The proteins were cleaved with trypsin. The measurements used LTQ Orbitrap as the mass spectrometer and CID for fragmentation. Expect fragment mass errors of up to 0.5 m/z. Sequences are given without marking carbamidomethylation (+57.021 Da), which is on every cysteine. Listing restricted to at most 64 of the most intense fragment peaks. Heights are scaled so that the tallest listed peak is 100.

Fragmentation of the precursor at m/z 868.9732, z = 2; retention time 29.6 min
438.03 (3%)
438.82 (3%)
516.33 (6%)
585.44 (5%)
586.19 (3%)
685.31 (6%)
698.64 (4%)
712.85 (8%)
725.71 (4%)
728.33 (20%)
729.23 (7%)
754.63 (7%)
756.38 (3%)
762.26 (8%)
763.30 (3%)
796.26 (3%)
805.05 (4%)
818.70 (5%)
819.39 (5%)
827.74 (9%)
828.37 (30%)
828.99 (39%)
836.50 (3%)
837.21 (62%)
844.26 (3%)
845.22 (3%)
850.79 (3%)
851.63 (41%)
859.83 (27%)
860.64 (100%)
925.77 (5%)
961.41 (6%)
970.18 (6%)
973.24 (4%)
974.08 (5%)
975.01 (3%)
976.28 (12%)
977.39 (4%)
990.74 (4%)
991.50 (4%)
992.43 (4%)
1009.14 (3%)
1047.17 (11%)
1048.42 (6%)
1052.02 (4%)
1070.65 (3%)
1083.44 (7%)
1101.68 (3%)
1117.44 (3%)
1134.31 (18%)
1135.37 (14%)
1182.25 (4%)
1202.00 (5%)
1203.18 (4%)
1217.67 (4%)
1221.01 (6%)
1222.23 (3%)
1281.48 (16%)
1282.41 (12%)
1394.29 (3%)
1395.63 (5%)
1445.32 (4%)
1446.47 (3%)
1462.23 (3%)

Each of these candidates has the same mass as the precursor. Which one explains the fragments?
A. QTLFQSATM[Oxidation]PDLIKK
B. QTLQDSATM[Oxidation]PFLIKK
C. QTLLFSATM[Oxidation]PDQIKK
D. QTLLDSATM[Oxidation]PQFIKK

The answer is C, QTLLFSATM[Oxidation]PDQIKK. How many b and y ions does each candidate match? 8 for A, 8 for B, 13 for C and 8 for D.

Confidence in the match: confident
Annotated peaks: p-NH3 2+ at 860.64 | p-H2O 2+ at 859.83 | y6 at 728.33 | y10 at 1134.31 | y11 at 1281.48 | y10 iso1 at 1135.37 | y8 at 976.28 | y11 iso1 at 1282.41 | y9 at 1047.17 | y6 iso1 at 729.23 | y4 at 516.33 | b9-NH3 at 992.43 | y8 iso1 at 977.39 | b8-H2O at 844.26 | y10-NH3 at 1117.44